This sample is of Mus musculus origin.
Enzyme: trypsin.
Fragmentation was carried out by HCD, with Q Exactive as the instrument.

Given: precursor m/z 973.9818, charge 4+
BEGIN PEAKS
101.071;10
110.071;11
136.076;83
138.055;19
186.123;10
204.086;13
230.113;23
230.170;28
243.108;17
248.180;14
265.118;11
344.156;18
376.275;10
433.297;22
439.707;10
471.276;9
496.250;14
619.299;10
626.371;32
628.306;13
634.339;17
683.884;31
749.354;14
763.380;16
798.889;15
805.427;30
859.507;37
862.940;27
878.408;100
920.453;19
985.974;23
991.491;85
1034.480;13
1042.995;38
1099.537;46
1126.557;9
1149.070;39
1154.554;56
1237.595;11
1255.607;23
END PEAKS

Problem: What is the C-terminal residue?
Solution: Residue: lysine (K).

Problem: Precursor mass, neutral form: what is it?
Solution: Multiplying (m/z − 1.00728) by 4 gives a neutral mass of 3891.898 Da.

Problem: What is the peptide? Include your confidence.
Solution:
- [TMT6plex]-GPSYEDLYTQNVVINMDDQDDVHRPSLEGK[TMT6plex]: very high

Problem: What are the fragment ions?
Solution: 878.408 [b6], 991.491 [b7], 136.076 [imm. Y], 1154.554 [b8], 1099.537 [y17²⁺], 1149.070 [y18²⁺], 1042.995 [y16²⁺], 859.507 [y6], 626.371 [y9²⁺], 683.884 [y10²⁺], 805.427 [y12²⁺], 230.170 [cleaved tag], 862.940 [y13²⁺], 1255.607 [b9], 985.974 [y15²⁺], 230.113 [int. TQ], 433.297 [y2], 920.453 [y14²⁺], 344.156 [int. TQN], 243.108 [int. QN], 634.339 [b4], 763.380 [b5], 1034.480 [y16-NH3²⁺], 1237.595 [b9-H2O], 110.071 [imm. H], 265.118 [int. YT], 376.275 [y1], 101.071 [imm. Q], 1126.557 [a8], 471.276 [b3]

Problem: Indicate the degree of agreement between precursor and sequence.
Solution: By calculation the m/z is 973.9820, which means an error of -0.3 ppm.

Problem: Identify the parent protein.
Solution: General transcription factor IIE subunit 1 (Gtf2e1, Q9D0D5), residues 243 to 272.

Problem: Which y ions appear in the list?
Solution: y1, y2, y6, y9, y10, y12, y13, y14, y15, y16, y17 and y18.